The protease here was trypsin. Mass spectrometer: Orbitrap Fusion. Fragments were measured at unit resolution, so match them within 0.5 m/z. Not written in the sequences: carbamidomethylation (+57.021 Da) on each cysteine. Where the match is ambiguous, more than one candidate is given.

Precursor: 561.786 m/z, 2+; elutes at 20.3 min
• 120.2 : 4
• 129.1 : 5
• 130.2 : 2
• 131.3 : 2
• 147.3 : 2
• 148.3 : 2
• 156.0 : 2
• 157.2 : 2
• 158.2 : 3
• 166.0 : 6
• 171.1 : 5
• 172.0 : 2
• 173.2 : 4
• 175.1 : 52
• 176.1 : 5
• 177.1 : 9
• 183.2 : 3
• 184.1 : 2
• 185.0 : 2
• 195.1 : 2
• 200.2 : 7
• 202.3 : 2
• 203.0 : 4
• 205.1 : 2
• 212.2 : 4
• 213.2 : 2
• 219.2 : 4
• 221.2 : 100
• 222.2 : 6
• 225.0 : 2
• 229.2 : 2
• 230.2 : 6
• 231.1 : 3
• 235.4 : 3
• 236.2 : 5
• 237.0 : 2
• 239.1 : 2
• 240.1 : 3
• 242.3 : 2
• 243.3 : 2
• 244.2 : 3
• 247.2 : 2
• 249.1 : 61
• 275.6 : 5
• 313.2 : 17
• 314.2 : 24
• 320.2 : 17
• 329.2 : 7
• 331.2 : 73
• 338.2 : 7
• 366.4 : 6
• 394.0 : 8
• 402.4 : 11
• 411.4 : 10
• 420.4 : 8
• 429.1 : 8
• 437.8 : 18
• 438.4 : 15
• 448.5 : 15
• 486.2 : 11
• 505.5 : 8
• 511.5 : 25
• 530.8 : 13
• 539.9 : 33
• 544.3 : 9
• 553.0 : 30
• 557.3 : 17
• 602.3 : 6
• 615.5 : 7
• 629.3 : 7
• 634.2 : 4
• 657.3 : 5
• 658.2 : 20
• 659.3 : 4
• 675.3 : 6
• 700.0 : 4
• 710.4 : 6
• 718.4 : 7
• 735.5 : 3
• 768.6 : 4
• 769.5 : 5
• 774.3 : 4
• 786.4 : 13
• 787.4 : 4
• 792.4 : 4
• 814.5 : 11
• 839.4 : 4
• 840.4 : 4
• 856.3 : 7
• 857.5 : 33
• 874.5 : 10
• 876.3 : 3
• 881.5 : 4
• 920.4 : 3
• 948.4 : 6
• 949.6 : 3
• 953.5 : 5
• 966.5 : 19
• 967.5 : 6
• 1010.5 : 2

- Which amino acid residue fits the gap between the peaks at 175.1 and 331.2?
  A gap of 156.1 fits arginine (R), residue mass 156.1.

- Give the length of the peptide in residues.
  Length: 10 residues.

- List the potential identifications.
  TFAQTAGDRR, near certain, 99%

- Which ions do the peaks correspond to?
  y1 175.1, y2 331.2, y6 675.3, y6++ 338.2, y7++ 402.4, y8 874.5, y8++ 437.8, y9++ 511.5, b2 249.1, b3 320.2, b8 792.4, b9 948.4, y2-H2O 313.2, y2-NH3 314.2, y4-NH3 486.2, y5-NH3 557.3, y6-H2O 657.3, y7-NH3 786.4, y8-NH3 857.5, b6-H2O 602.3, b8-H2O 774.3, a2 221.2, precursor-H2O++ 553.0, imm. F 120.2, y7-NH3 isotope 787.4, b9 isotope 949.6